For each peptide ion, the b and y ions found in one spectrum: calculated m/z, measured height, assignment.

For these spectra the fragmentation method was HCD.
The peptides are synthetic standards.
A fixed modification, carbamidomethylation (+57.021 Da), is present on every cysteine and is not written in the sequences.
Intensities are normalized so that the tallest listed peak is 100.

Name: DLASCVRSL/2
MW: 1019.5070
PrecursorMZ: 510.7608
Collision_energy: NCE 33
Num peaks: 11
132.102 4 y1
219.134 4 y2
229.118 66 b2
300.155 12 b3
317.671 6 y5^2+
361.187 4 y6^2+
375.235 12 y3
474.303 18 y4
634.334 28 y5
721.366 80 y6
792.403 100 y7

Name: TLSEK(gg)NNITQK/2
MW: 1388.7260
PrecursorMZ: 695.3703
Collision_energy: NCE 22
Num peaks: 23
147.113 7 y1
215.139 13 b2
275.171 6 y2
302.171 3 b3
376.219 22 y3
431.214 3 b4
480.267 3 y7^2+
489.303 4 y4
544.788 6 y8^2+
588.304 100 y9^2+
603.346 5 y5
622.318 1 b10^2+
644.846 5 y10^2+
673.352 12 b5
717.389 15 y6
787.394 4 b6
901.437 3 b7
959.527 10 y7
1014.521 18 b8
1088.569 7 y8
1115.569 6 b9
1175.601 26 y9
1243.628 6 b10

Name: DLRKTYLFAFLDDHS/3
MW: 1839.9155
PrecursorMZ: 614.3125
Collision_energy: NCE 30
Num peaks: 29
106.050 4 y1
229.118 7 b2
243.109 37 y2
257.161 1 b4^2+
293.627 2 y5^2+
307.685 1 b5^2+
358.136 30 y3
367.161 10 y6^2+
385.219 9 b3
389.216 11 b6^2+
445.758 32 b7^2+
473.163 48 y4
476.214 4 y8^2+
513.314 9 b4
519.293 28 b8^2+
554.811 31 b9^2+
586.247 71 y5
628.345 11 b10^2+
684.887 5 b11^2+
733.315 100 y6
742.401 12 b12^2+
777.425 25 b6
799.914 23 b13^2+
804.352 94 y7
890.509 31 b7
951.421 52 y8
1037.578 10 b8
1064.505 4 y9
1108.615 11 b9

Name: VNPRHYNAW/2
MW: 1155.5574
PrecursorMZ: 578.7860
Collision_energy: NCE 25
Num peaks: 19
205.097 23 y1
214.119 32 b2
276.134 16 y2
302.669 3 b5^2+
384.201 7 b6^2+
390.177 7 y3
441.222 61 b7^2+
467.272 6 b4
472.230 55 y7^2+
476.741 100 b8^2+
529.252 24 y8^2+
553.241 6 y4
604.331 15 b5
690.299 7 y5
767.395 15 b6
881.438 14 b7
943.453 75 y7
952.475 16 b8
1057.496 4 y8

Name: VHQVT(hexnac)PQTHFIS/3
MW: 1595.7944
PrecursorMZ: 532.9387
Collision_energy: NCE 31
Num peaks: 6
110.071 9 imm H
237.135 100 b2
365.193 45 b3
464.262 8 b4
503.261 8 y4
829.420 26 y7

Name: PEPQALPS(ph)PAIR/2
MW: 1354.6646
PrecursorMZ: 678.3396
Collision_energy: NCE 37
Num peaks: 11
175.119 67 y1
227.103 46 b2
288.203 10 y2
360.676 10 y6^2+
456.293 100 y4
523.251 13 b5
565.292 21 y10^2+
720.344 32 y6
833.428 8 y7
904.465 24 y8
1129.577 6 y10